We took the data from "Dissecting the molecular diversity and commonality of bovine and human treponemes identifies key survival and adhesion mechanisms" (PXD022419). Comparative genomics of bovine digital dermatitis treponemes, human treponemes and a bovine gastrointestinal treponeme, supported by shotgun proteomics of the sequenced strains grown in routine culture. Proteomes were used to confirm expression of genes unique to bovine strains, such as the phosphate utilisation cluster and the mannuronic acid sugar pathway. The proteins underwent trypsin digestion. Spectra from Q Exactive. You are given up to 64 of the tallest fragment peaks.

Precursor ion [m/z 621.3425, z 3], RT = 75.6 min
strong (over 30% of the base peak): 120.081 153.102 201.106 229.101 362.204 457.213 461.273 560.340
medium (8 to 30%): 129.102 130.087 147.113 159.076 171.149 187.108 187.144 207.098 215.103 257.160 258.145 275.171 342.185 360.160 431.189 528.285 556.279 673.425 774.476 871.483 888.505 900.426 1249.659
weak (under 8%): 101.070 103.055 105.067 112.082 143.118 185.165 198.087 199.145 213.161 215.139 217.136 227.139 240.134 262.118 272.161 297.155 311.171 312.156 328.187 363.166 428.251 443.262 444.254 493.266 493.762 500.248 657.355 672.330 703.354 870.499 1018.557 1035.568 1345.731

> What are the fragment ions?
y1 (147.11), y2 (275.17), y3 (362.20), y4 (461.27), y5 (560.34), y6 (673.43), y7 (774.48), y8 (888.51), b2 (159.08), b3 (272.16), b5 (500.25), y1-H2O (129.10), y1-NH3 (130.09), y2-H2O (257.16), y2-NH3 (258.15), y4-H2O (443.26), y8-H2O (870.50), y8-NH3 (871.48), y9-NH3 (1018.56), y12-NH3 (1345.73), VV-CO internal (171.15), LV-CO internal (185.17), VS internal (187.11), TL-CO internal (187.14), VV internal (199.15), PM-CO internal (201.11), LV internal (213.16), DV internal (215.10), TL internal (215.14), PM internal (229.10), FN internal (262.12), IDV internal (328.19), IPM internal (342.19), MID internal (360.16), FNT internal (363.17), NTLV internal (428.25), PMID internal (457.21), PMIDV internal (556.28), immonium Q (101.07), immonium F (120.08)

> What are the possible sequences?
TGIPMIDVFNTLVVSQK
Chance of being right: 0.99

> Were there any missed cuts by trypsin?
No missed cleavages.

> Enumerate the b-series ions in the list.
b2, b3 and b5.

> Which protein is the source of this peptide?
V-type ATP synthase beta chain (atpB, A0AA87NU40, Treponema medium), residues 126 to 142; the same sequence is also encoded elsewhere (other genes: 1).

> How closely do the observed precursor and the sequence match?
m/z calculated: 621.3413. Resulting error: +2.0 ppm.